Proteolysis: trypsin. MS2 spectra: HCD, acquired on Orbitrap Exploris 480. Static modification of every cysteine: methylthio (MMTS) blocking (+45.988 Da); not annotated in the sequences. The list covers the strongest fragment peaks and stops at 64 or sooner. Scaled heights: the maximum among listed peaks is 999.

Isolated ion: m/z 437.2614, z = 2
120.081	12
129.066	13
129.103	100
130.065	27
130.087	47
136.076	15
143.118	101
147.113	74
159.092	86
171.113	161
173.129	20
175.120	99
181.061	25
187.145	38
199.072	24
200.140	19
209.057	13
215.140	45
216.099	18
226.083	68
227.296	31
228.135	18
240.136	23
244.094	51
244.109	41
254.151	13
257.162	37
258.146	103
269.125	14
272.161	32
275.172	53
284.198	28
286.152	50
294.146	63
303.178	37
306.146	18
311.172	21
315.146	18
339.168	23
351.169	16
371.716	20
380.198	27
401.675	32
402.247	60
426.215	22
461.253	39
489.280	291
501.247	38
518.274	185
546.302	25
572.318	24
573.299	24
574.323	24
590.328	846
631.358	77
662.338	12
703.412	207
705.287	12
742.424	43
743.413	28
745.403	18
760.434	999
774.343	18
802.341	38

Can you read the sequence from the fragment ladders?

Converting the precursor at m/z 437.2614 (2+) to neutral mass gives 872.508 Da.

The y ladder begins at 19.018 (water plus a proton) and is read from the C-terminus:
y1 175.120: +156.102 = R
y2 303.178: +128.058 = Q
y3 402.247: +99.069 = V
y4 489.280: +87.033 = S
y5 590.328: +101.048 = T
y6 703.412: +113.084 = L/I
y7 760.434: +57.022 = G
The whole peptide (MH+) lies 113.08 above the last y ion, matching L/I

b ions: N-terminus first, starting mass one proton (1.007):
b2 171.113: +170.106 = a gap that fits A + V, or G + L/I (order open)
b3 284.198: +113.085 = L/I

Matched to IGITSVQR, 872.508 Da calc. Telling L from I takes more than these masses.

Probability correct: 99%
Fragment matches: 143.118 [a2], 171.113 [b2], 175.120 [y1], 187.145 [internal IT-CO], 200.140 [internal VQ-CO], 215.140 [internal IT], 228.135 [internal VQ], 254.151 [internal GIT-H2O], 272.161 [internal GIT], 284.198 [b3], 286.152 [y2-NH3], 303.178 [y2], 371.716 [y7-H2O++], 402.247 [y3], 489.280 [y4], 572.318 [y5-H2O], 573.299 [y5-NH3], 590.328 [y5], 703.412 [y6], 742.424 [y7-H2O], 743.413 [y7-NH3], 760.434 [y7]